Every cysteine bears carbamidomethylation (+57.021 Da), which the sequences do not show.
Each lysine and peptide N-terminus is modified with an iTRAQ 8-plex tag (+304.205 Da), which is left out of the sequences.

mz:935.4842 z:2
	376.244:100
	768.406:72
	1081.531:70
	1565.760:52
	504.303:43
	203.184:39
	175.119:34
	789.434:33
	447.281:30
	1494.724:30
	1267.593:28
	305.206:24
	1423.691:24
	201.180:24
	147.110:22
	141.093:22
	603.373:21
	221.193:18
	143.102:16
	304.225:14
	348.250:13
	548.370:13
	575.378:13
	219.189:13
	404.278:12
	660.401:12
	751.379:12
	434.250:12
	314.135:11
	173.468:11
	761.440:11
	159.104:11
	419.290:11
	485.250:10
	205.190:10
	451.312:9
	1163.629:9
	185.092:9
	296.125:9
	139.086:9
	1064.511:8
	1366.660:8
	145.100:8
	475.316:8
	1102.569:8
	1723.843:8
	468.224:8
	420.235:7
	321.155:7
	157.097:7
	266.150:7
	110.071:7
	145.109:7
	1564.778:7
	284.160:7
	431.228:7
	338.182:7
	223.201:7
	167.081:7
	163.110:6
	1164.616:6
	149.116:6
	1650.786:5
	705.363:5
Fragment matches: 175.12 is y1 | 338.18 is y2 | 485.25 is y3 | 768.41 is y6 | 1081.53 is y9 | 1267.59 is y11 | 1366.66 is y12 | 1423.69 is y13 | 1494.72 is y14 | 376.24 is b1 | 447.28 is b2 | 504.30 is b3 | 603.37 is b4 | 660.40 is b5 | 789.43 is b6 | 1102.57 is b9 | 321.16 is y2-NH3 | 468.22 is y3-NH3 | 751.38 is y6-NH3 | 1064.51 is y9-NH3 | 348.25 is a1 | 419.29 is a2 | 575.38 is a4 | 157.10 is int(GV) | 167.08 is int(PS-H2O) | 185.09 is int(PS) | 266.15 is int(PSV-H2O) | 284.16 is int(PSV) | 296.13 is int(EPS-H2O) | 314.14 is int(EPS) | 431.23 is int(PSVF)
Best hit: AAGVGEPSEPSVFYR, confident
Modifications: only the fixed ones | Monoisotopic mass: 1868.9575 Da | Observed mass: 1868.954 Da | Order not shown by the fragments: P7-E9, P10-V12

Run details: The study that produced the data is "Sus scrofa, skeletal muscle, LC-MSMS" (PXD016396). Species of origin: Sus scrofa domesticus. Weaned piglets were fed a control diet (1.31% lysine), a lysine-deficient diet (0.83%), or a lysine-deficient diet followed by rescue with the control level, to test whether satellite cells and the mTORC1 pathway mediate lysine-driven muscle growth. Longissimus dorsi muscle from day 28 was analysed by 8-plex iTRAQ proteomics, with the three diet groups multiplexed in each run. Digested with trypsin. Fragmentation was carried out by HCD, with Orbitrap Fusion as the instrument.